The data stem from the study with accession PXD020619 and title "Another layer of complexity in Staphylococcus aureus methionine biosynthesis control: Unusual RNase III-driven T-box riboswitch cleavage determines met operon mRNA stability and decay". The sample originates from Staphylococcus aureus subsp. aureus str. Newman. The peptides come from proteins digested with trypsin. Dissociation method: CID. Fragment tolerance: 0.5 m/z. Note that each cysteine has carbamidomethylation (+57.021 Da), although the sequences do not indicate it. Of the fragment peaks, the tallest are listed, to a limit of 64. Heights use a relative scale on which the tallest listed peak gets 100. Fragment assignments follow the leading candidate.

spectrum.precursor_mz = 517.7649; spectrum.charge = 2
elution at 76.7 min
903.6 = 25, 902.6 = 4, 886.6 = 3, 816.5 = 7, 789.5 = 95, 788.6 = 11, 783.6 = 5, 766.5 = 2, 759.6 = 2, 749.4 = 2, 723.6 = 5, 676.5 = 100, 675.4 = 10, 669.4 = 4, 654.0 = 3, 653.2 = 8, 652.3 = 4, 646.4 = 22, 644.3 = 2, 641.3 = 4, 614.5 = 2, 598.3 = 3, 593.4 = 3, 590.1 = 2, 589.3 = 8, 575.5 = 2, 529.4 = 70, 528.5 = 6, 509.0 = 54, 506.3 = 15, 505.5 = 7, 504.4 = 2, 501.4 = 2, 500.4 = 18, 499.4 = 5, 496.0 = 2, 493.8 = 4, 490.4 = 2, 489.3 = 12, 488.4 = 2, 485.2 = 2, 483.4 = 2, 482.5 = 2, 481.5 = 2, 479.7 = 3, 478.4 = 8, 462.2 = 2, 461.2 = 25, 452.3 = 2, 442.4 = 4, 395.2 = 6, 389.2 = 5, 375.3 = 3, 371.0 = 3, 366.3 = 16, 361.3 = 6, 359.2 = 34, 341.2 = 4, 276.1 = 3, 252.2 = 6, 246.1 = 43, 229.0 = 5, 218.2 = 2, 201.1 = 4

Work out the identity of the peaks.
y2+ +PK(+8) (252.2), y3+ +N (366.3), y4+ +Y (529.4), y5+ +F (676.5), y6+ +L (789.5), y7+ +N (903.6), y7++ (452.3), b2+ +MN (246.1), b3+ +L (359.2), b4+ +F (506.3), b5+ +Y (669.4), b6+ +N (783.6), y7-NH3+ (886.6), b3-H2O+ (341.2), b4-NH3+ (489.3), b5-NH3+ (652.3), a2+ (218.2), precursor-H2O++ (509.0), b4-NH3+ 13C (490.4)

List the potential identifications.
MNLFYNPK(+8)
Match probability: 99%
Could also be: -

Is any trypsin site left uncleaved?
No missed cleavages.

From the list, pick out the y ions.
y2, y3, y4, y5, y6 and y7.

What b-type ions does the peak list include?
b2, b3, b4, b5 and b6.